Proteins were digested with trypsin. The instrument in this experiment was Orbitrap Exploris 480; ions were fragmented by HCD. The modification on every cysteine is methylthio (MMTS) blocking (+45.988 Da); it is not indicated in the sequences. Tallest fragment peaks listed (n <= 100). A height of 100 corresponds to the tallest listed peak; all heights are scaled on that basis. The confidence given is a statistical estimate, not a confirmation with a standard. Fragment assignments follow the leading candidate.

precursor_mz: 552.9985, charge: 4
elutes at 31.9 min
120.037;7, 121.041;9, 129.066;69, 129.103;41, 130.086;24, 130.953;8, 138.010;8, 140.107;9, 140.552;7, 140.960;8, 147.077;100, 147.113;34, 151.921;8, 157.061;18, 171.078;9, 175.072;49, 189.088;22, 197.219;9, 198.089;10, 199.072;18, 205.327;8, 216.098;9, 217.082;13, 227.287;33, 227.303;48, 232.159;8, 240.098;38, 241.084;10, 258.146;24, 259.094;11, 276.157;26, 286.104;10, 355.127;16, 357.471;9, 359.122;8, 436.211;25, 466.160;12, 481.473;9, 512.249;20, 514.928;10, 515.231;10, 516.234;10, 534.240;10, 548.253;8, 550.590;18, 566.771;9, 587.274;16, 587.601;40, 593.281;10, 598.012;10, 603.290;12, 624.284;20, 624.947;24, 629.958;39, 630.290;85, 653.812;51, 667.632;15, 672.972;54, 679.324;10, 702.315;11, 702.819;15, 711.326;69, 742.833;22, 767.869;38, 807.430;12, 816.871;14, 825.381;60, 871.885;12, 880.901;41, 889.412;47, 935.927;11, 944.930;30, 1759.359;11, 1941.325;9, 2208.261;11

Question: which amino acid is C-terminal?
Residue: lysine (K).

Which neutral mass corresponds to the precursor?
2207.965 Da [(m/z − 1.00728) × 4].

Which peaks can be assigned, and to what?
147.113 [y1 +K], 276.157 [y2 +E], 534.240 [y4 +EE], 603.290 [y9^2], 653.812 [y10^2 +T], 436.211 [y10^3], 711.326 [y11^2 +D], 767.869 [y12^2 +L], 512.249 [y12^3], 825.381 [y13^2 +D], 550.590 [y13^3], 889.412 [y14^2 +Q], 593.281 [y14^3], 175.072 [b2 +SS], 129.103 [y1-18], 130.086 [y1-17], 258.146 [y2-18], 516.234 [y4-18], 702.315 [y11-18^2], 702.819 [y11-17^2], 816.871 [y13-17^2], 880.901 [y14-17^2], 944.930 [y15-17^2], 157.061 [b2-18], 286.104 [b3-18], 147.077 [a2], 189.088 [internal SE-28], 199.072 [internal SE-18], 217.082 [internal SE], 241.084 [internal EE-18], 259.094 [internal EE]

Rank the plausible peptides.
SSEQQDLDTKREEEEEEK
How sure: firm

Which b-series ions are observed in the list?
b2.